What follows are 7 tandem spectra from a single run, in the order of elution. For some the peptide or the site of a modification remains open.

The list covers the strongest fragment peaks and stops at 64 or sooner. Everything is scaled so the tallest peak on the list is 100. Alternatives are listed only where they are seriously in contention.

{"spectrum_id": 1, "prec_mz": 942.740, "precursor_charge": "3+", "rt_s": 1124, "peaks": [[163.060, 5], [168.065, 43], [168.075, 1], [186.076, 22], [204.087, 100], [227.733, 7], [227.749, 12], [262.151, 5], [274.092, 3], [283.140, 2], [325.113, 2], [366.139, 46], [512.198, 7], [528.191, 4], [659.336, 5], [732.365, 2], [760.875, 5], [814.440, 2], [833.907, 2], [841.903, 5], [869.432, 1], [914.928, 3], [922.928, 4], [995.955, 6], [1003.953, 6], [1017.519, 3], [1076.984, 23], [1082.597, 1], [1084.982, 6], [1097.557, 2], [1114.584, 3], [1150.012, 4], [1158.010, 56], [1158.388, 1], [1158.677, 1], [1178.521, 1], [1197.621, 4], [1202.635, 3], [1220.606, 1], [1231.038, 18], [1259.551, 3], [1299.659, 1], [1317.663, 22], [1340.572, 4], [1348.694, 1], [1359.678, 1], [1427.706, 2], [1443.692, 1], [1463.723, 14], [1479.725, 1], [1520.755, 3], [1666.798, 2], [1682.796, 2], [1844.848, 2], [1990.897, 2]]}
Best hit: DGKPLLNDSR, glycosylated (about 1712 Da of glycan, composition uncertain) (0.90)
Fragment ions:
mz,ion
204.087,HexNAc
366.139,HexHexNAc
168.065,HexNAc-2H2O
1317.663,Y1
186.076,HexNAc-H2O
1463.723,Y1+Fuc
512.198,HexHexNAcFuc
1003.953,Y5++
262.151,y2
841.903,Y3++
659.336,Y1++
760.875,Y2++
528.191,Hex2HexNAc
922.928,Y4++
1520.755,Y2
1114.584,Y0
1666.798,Y2+Fuc
1844.848,Y4
1682.796,Y3
814.440,y7
732.365,Y1+Fuc++
283.140,b3-H2O
833.907,Y2+Fuc++

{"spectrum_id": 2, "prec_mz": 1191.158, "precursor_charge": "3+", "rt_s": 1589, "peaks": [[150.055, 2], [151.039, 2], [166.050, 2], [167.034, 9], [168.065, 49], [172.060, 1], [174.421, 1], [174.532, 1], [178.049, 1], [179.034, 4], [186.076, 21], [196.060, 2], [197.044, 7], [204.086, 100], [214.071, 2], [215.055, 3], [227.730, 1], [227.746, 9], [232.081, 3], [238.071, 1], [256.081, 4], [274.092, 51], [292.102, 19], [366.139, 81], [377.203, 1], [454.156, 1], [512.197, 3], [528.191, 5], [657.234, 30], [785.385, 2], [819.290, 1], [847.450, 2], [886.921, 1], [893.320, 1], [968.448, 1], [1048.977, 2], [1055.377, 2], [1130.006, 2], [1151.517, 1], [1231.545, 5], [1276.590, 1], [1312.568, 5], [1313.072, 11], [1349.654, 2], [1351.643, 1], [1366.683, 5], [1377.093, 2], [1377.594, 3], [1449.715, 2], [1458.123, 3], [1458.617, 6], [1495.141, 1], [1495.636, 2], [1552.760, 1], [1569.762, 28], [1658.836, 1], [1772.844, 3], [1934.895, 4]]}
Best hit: YLNETQQLTEK carrying about 2205 Da of N-glycan of unsettled composition (0.90)
Fragment ions:
mz,ion
204.086,HexNAc
366.139,HexHexNAc
274.092,NeuAc-H2O
168.065,HexNAc-2H2O
657.234,HexHexNAcNeuAc
1569.762,Y1
186.076,HexNAc-H2O
292.102,NeuAc
1366.683,Y0
528.191,Hex2HexNAc
1934.895,Y3
1772.844,Y2
785.385,Y1++
1048.977,Y4++
847.450,y7
1130.006,Y5++
377.203,y3
886.921,Y2++

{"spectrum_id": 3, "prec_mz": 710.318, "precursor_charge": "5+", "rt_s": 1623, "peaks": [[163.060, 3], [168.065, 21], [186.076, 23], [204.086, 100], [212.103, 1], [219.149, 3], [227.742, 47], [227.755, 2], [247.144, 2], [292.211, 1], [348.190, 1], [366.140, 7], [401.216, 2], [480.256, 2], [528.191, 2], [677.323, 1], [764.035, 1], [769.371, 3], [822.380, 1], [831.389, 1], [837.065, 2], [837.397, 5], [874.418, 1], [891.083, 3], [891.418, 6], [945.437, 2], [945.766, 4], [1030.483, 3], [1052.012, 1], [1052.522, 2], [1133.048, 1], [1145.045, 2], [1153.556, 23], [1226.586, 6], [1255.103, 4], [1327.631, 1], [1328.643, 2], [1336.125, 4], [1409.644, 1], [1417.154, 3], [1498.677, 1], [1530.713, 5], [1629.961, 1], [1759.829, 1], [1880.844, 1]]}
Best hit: VFTAQTQPHEEQLN[Glycan:HexNAc4Hex3Fuc1]GTFR (0.90)
Residues whose order the peaks leave open: V1-F2, A4-Q7, P8-N14, G15-T16, F17-R18
Fragment ions:
mz,ion
204.086,HexNAc
1153.556,Y1++
186.076,HexNAc-H2O
168.065,HexNAc-2H2O
366.140,HexHexNAc
891.418,b16++
1226.586,Y1+Fuc++
837.397,Y2+++ isotope
1336.125,Y3++
1255.103,Y2++
891.083,Y3+++
219.149,a2
769.371,Y1+++
1417.154,Y4++
837.065,Y2+++
528.191,Hex2HexNAc
247.144,b2
1052.522,Y0++ isotope
401.216,b4-H2O
480.256,y4
348.190,b3
1052.012,Y0++
1327.631,y11

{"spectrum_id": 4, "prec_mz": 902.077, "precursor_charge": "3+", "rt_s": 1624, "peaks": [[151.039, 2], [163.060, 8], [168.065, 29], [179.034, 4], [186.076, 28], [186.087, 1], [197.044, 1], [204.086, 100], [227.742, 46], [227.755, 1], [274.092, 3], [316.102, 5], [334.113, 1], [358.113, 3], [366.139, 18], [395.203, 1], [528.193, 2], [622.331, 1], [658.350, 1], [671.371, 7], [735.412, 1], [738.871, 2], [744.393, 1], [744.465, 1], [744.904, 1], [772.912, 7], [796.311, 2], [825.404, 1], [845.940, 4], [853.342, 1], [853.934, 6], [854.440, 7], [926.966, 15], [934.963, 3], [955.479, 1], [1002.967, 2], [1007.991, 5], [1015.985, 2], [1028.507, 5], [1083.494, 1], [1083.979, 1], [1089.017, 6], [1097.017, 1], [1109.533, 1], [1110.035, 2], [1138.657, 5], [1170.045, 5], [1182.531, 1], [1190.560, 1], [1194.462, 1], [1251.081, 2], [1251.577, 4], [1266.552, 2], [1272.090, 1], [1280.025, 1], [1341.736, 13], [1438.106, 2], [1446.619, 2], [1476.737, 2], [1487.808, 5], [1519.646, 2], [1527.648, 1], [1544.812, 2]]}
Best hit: GVTHLN[Glycan:HexNAc3Hex5Fuc1]ISGLK (0.90)
Residues whose order the peaks leave open: G1-H4, L5-N6, S8-K11
Fragment ions:
mz,ion
204.086,HexNAc
168.065,HexNAc-2H2O
186.076,HexNAc-H2O
366.139,HexHexNAc
1341.736,Y1
772.912,Y2++
854.440,Y3++ isotope
671.371,Y1++
853.934,Y3++
1487.808,Y1+Fuc
1138.657,Y0
845.940,Y2+Fuc++
934.963,Y4++
528.193,Hex2HexNAc
1544.812,Y2
1015.985,Y5++
744.393,Y1+Fuc++
622.331,b6
395.203,b4
744.465,y7
735.412,b7

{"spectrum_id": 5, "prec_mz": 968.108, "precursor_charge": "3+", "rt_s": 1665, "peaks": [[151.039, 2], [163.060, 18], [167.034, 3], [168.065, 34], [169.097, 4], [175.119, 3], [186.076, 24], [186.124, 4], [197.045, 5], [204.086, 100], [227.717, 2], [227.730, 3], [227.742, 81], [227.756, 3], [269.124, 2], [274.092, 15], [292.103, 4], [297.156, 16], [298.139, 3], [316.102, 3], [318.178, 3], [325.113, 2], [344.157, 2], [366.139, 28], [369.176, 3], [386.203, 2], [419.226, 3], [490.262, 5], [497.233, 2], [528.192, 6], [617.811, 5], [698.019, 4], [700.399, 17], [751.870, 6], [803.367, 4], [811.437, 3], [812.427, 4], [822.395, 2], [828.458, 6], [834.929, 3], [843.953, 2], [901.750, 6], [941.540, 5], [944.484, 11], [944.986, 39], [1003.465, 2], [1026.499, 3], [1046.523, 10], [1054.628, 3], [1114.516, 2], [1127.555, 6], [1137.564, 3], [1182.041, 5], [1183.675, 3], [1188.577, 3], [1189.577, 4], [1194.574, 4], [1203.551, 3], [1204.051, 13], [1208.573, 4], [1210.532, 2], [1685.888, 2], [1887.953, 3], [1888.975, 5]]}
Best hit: none found

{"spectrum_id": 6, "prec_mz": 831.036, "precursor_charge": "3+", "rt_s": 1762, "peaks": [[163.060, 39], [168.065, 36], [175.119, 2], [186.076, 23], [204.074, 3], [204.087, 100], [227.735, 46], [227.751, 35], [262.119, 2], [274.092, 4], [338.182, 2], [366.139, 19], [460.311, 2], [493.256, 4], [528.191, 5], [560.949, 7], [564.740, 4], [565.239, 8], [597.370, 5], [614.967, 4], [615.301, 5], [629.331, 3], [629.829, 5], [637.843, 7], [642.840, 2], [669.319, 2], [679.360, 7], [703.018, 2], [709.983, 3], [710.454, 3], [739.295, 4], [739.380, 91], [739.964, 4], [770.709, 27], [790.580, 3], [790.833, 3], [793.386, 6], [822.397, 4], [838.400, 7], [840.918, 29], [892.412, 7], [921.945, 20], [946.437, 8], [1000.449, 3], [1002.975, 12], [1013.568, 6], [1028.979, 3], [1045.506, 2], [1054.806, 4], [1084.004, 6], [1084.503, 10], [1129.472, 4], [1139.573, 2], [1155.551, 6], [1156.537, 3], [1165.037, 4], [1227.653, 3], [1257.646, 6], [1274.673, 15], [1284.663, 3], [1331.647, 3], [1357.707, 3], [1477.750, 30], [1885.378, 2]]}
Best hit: FN[Glycan:HexNAc2Hex5]STDIHSIIK (0.90)
Residues whose order the peaks leave open: F1-N2, S3-D5, S8-K11
Fragment ions:
mz,ion
204.087,HexNAc
739.380,Y1++
168.065,HexNAc-2H2O
1477.750,Y1
840.918,Y2++
186.076,HexNAc-H2O
921.945,Y3++
366.139,HexHexNAc
1274.673,Y0
1002.975,Y4++
1084.503,Y5++ isotope
560.949,Y2+++
637.843,Y0++
1084.004,Y5++
1013.568,y9
615.301,Y3+++ isotope
528.191,Hex2HexNAc
597.370,y5
614.967,Y3+++
493.256,Y1+++
710.454,y6
460.311,y4
338.182,IHS internal
262.119,b2

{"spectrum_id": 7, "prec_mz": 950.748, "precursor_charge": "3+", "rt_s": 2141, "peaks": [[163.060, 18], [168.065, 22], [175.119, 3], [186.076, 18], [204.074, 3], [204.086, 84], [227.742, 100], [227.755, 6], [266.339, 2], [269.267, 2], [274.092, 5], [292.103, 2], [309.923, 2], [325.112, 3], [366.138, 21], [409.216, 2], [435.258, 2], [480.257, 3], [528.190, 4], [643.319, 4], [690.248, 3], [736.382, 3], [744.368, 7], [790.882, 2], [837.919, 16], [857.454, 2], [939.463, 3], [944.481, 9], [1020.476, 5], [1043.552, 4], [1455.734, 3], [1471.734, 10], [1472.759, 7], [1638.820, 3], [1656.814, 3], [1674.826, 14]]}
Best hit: NNSLVSLTYASFR plus an N-glycan near 1378 Da; its composition is open (0.90)
Fragment ions:
mz,ion
204.086,HexNAc
168.065,HexNAc-2H2O
366.138,HexHexNAc
186.076,HexNAc-H2O
837.919,Y1++
1674.826,Y1
944.481,y8
744.368,y6
1020.476,Y3++
1043.552,y9
643.319,y5
528.190,Hex2HexNAc
939.463,Y2++
736.382,Y0++
480.257,y4
175.119,y1
857.454,y7
409.216,y3

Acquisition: The proteins had been digested by trypsin. Dissociation method: HCD.